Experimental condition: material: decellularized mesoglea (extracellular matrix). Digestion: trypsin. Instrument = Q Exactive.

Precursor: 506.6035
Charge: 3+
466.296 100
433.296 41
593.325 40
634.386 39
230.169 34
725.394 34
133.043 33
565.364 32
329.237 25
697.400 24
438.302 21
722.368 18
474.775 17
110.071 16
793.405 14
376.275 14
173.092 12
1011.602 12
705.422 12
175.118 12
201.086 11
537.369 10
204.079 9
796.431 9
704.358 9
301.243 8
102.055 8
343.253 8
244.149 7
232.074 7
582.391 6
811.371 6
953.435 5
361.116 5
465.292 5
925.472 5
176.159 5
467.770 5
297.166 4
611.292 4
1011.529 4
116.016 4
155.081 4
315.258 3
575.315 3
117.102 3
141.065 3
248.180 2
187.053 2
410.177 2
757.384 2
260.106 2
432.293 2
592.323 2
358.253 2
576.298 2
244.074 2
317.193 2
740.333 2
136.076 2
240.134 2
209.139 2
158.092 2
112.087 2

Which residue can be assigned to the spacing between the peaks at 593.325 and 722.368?
Spacing 129.043 -> glutamate (E), residue mass 129.043.

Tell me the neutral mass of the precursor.
Take the m/z, subtract 1.00728, multiply what remains by 3, and you get 1516.789 Da.

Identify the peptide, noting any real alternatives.
(+229.16)-VHVC(+57.02)AEC(+57.02)GK(+229.16)
Probability correct: 0.99
Alternatives: none

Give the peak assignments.
102.055  immonium E
110.071  immonium H
133.043  immonium C(cam)
173.092  int AE-CO
201.086  int AE
204.079  int C(+57.02)A-CO
230.169  cleaved tag
232.074  int C(+57.02)A
260.106  int VC(+57.02)
297.166  y3^2
301.243  a1
329.237  b1
361.116  int C(+57.02)AE
376.275  y1
433.296  y2
438.302  a2
466.296  b2
537.369  a3
565.364  b3
575.315  y3-H2O
576.298  y3-NH3
593.325  y3
697.400  a4
704.358  y4-H2O
722.368  y4
725.394  b4
793.405  y5
796.431  b5
925.472  b6
953.435  y6

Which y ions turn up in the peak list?
y1, y2, y3, y4, y5 and y6.